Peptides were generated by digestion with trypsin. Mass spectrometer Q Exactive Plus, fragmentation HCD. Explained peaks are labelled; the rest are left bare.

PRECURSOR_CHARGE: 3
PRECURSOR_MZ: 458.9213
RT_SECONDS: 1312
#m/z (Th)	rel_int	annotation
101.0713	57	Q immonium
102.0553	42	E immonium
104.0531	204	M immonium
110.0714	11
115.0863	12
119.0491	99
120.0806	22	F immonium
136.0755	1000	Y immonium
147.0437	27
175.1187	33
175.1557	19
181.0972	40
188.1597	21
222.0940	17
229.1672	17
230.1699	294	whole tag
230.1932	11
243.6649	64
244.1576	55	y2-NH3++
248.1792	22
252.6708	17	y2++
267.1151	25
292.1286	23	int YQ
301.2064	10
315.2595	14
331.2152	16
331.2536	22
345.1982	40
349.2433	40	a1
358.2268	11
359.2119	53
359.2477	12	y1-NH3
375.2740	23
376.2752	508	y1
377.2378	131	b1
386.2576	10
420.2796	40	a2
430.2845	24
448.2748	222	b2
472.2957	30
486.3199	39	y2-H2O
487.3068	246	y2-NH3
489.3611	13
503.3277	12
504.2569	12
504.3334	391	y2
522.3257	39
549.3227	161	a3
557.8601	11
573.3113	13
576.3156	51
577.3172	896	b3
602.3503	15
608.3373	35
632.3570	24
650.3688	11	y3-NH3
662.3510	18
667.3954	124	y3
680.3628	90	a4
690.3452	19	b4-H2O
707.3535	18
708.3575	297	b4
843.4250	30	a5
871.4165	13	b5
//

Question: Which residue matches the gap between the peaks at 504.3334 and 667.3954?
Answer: Subtraction gives 163.0620, which matches the residue mass of tyrosine (Y) (163.0633).

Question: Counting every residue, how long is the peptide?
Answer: It has 7 residues.

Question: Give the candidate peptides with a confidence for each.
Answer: [TMT6plex]-FAEMYQK[TMT6plex] - 99%

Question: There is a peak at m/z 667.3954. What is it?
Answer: m/z: 667.3954 | Ion: y3 | Description: the last 3 residues (YQK), charge 1+